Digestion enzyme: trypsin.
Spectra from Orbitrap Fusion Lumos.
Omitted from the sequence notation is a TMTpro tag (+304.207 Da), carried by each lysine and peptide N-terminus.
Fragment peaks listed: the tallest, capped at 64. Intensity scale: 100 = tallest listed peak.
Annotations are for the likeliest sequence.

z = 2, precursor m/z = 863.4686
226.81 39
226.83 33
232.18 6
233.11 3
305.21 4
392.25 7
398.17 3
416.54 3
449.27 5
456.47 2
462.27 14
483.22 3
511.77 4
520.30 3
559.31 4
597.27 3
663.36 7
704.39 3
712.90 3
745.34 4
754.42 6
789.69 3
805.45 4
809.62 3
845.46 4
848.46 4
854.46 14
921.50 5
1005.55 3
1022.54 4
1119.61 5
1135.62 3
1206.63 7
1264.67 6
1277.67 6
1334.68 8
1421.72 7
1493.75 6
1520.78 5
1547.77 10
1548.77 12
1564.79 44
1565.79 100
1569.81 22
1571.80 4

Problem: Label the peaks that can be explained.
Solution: 305.21 cleaved tag, 392.25 b1, 449.27 b2, 462.27 y4, 520.30 b3, 704.39 y6, 805.45 y7, 854.46 precursor-H2O++, 921.50 b7, 1005.55 y9, 1022.54 b8, 1119.61 y10, 1135.62 b9, 1206.63 y11, 1264.67 b10, 1277.67 y12, 1334.68 y13, 1421.72 b12-NH3

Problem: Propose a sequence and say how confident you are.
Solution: SGASNSLTLESSLR (secure, 99%)

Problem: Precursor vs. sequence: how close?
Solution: Compared with the calculated m/z (863.4687), the error amounts to -0.2 ppm.

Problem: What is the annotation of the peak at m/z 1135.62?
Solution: m/z 1135.62 is labelled b9, which refers to the first 9 residues (SGASNSLTL), charge 1+.